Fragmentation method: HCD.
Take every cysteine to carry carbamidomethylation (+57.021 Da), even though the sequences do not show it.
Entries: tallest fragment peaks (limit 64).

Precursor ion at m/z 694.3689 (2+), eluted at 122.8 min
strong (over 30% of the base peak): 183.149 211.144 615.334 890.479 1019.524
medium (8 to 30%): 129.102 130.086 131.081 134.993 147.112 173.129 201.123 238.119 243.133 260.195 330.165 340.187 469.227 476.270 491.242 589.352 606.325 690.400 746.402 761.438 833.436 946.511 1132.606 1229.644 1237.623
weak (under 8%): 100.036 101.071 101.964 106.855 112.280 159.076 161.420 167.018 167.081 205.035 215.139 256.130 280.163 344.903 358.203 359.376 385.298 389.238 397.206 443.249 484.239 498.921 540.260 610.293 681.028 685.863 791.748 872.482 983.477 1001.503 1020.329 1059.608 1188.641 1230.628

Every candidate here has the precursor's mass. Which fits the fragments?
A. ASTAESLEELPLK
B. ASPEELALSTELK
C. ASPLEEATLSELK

ASPLEEATLSELK, labeled C.

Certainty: 0.99
Ions assigned: 129.10 -> y1-H2O+, 130.09 -> y1-NH3+, 131.08 -> a2+, 147.11 -> y1+, 159.08 -> b2+, 173.13 -> internal LS-CO, 183.15 -> internal PL-CO, 201.12 -> internal LS, 211.14 -> internal PL, 215.14 -> internal TL, 238.12 -> b3-H2O+, 243.13 -> internal LE, 256.13 -> b3+, 260.20 -> y2+, 330.17 -> internal LSE, 340.19 -> internal PLE, 389.24 -> y3+, 443.25 -> internal LSEL, 469.23 -> internal PLEE, 476.27 -> y4+, 589.35 -> y5+, 606.33 -> y11-H2O++, 615.33 -> y11++, 690.40 -> y6+, 761.44 -> y7+, 890.48 -> y8+, 1001.50 -> y9-H2O+, 1019.52 -> y9+, 1132.61 -> y10+